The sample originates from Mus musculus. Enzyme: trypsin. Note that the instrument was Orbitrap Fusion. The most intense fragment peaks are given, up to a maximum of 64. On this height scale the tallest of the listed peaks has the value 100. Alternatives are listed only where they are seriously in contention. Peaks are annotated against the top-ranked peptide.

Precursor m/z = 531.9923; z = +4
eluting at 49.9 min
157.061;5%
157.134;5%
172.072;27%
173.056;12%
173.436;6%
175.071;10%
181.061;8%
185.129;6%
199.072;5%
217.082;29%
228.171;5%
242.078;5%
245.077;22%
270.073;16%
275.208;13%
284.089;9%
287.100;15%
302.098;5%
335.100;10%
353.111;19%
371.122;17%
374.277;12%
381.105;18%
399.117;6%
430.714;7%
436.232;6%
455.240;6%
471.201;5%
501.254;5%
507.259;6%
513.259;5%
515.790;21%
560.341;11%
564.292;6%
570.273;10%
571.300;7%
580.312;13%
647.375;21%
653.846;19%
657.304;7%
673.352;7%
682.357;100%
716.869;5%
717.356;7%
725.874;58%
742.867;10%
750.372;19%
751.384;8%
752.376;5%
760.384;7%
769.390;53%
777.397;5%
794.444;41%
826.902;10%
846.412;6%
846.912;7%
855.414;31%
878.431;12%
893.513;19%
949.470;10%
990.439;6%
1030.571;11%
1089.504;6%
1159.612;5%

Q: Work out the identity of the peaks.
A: 275.21 y2 +KK, 374.28 y3 +V, 560.34 y5 +GE, 647.38 y6 +S, 794.44 y7 +F, 893.51 y8 +V, 1030.57 y9 +H, 515.79 y9 2+, 1159.61 y10 +E, 580.31 y10 2+, 653.85 y11 2+ +F, 436.23 y11 3+, 682.36 y12 2+ +G, 455.24 y12 3+, 725.87 y13 2+ +S, 769.39 y14 2+ +S, 513.26 y14 3+, 826.90 y15 2+ +D, 855.41 y16 2+ +G, 172.07 b2 +GN, 287.10 b3 +D, 571.30 y10-H2O 2+, 673.35 y12-H2O 2+, 716.87 y13-H2O 2+, 717.36 y13-NH3 2+, 760.38 y14-H2O 2+, 846.41 y16-H2O 2+, 270.07 b3-NH3, 399.12 b4-NH3, 157.06 int(SS-H2O), 173.06 int(GD), 175.07 int(SS), 217.08 int(DE-CO), 228.17 int(VK), 245.08 int(DE), 284.09 int(DEG-H2O), 302.10 int(DEG), 471.20 int(GFEH), 846.91 y16-H2O 2+ iso1

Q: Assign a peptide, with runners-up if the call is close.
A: GNDEGDSSGFEHVFSGEVKK
Assignment confidence: confident, 99%
Not ruled out: nothing close

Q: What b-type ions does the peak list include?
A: b2 and b3.

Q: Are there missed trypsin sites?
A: It contains 1, located after K19.

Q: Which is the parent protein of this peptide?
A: Uridylate-specific endoribonuclease (Endou, Q3V188), residues 275 to 294.